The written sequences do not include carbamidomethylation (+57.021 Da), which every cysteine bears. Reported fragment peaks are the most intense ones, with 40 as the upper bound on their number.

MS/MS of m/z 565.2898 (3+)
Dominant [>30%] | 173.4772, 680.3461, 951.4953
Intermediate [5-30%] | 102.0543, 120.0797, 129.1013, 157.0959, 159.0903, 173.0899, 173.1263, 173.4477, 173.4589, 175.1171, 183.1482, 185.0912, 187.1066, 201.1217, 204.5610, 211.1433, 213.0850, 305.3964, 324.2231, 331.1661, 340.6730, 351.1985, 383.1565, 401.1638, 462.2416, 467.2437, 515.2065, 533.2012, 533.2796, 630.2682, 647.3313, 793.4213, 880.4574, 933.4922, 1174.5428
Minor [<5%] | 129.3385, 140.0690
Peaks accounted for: y1 175.1171; y3 462.2416; y4 533.2796; y5 680.3461; y5++ 340.6730; y6 793.4213; y7 880.4574; y8 951.4953; b6 630.2682; y8-H2O 933.4922; y8-H2O++ 467.2437; b2-H2O 213.0850; b4-H2O 401.1638; b5-H2O 515.2065; a1 102.0543; SI-CO internal 173.1263; PI-CO internal 183.1482; SI internal 201.1217; PI internal 211.1433; immonium F 120.0797; immonium W 159.0903
Best candidate: ETSTNPIASIFAWTR
P(correct): 99%
Could also be: none close
Mods: none
Theoretical neutral mass: 1692.8471 Da
Precursor error: +0.3 ppm
Cleavages seen: 8 of 14
Order taken from the database: E1-P6, W13-T14

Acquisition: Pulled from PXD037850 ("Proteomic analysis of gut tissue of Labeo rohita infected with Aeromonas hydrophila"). Sample: Labeo rohita. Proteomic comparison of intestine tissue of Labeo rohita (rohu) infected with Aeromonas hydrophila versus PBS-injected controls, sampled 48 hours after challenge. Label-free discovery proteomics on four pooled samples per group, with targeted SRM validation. The sample: material: intestine tissue; treatment: vehicle (PBS injection); time: 48 hours post infection. The peptides come from proteins digested with trypsin. Instrument: Orbitrap Fusion (fragmentation by HCD).